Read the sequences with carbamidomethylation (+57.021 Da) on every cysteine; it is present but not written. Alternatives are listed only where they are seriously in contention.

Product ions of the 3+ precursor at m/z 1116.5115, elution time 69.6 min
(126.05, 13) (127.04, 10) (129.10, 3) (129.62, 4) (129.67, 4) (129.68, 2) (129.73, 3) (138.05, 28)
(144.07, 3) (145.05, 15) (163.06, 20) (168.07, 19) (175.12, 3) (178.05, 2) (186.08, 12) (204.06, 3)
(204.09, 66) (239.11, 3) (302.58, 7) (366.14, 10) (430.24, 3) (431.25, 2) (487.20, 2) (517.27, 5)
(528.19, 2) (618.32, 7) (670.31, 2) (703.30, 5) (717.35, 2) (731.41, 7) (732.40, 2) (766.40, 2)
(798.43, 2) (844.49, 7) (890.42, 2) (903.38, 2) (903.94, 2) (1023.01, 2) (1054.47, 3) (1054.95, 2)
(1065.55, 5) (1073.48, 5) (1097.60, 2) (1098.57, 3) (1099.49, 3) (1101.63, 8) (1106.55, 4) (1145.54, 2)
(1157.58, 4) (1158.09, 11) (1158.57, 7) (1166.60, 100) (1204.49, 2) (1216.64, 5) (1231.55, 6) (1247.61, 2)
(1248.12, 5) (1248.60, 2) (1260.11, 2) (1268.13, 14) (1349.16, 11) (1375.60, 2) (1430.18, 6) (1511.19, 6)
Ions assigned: {"175.12": "y1", "430.24": "y4", "517.27": "y5", "618.32": "y6", "731.41": "y7", "844.49": "y8", "1101.63": "y11", "1216.64": "y12", "798.43": "b7", "138.05": "HexNAc fragment oxonium", "144.07": "HexNAc fragment oxonium", "168.07": "HexNAc-2H2O oxonium", "186.08": "HexNAc-H2O oxonium", "204.09": "HexNAc oxonium", "366.14": "HexHexNAc oxonium", "528.19": "Hex2HexNAc oxonium", "1166.60": "Y1^2", "1268.13": "Y2^2", "1349.16": "Y3^2", "1430.18": "Y4^2", "1511.19": "Y5^2"}
Best match: NRN(HexNAc2Hex5)ISVNDDGSILITSPTGR via the M+2 peak (0.90)
Modifications: an N-glycan of composition HexNAc2Hex5 on N3 | Formula: C133H225N31O68 | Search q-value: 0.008 | Measured neutral mass: 3346.513 Da (M+2 peak) | Order taken from the database: N1-N7, G10-I12, P17-G19

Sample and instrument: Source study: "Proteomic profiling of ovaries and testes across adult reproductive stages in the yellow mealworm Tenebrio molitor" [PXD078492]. The sample analysed here came from Tenebrio molitor. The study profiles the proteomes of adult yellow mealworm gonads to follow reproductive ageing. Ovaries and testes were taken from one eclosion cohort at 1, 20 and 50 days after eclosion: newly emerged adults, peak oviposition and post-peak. Sample conditions: material: ovary; time: 1 days post-eclosion. Digestion: trypsin. Recorded with HCD fragmentation (instrument: Q Exactive HF).